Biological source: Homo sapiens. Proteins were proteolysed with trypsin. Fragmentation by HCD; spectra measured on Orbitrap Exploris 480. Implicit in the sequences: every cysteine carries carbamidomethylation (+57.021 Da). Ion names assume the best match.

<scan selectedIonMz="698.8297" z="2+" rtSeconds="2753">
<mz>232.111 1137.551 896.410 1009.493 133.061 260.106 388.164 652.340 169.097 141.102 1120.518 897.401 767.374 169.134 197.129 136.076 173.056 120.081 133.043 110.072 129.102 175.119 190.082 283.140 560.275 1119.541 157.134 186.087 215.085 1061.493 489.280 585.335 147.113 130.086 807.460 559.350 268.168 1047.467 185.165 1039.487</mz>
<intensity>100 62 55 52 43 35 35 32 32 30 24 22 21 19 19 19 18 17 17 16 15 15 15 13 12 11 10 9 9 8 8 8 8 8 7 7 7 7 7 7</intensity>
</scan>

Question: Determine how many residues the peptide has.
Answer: 11 amino acid residues.

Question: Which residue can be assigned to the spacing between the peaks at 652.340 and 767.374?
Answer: The match is aspartate (D): gap 115.034, residue mass 115.027.

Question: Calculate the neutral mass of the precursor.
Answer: Multiplying (m/z − 1.00728) by 2 gives a neutral mass of 1395.645 Da.

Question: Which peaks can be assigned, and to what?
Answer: a2 232.111, y9 1137.551, y7 896.410, y8 1009.493, b2 260.106, b3 388.164, y5 652.340, y9-NH3 1120.518, y6 767.374, immonium Y 136.076, a1 133.043, y1 175.119, y9-H2O^2 560.275, y9-H2O 1119.541, y4 489.280

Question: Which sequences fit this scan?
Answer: {"CVQIEDYSQVR": 0.99}

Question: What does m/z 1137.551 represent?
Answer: m/z 1137.551 is labelled y9, which refers to the last 9 residues (QIEDYSQVR), charge 1+.

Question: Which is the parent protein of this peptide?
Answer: Xaa-Pro aminopeptidase 2 (XPNPEP2, O43895), residues 299 to 309.

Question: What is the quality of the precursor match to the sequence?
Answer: m/z (calc) = 698.8299; error = -0.3 ppm.

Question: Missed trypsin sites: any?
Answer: Missed sites: 0.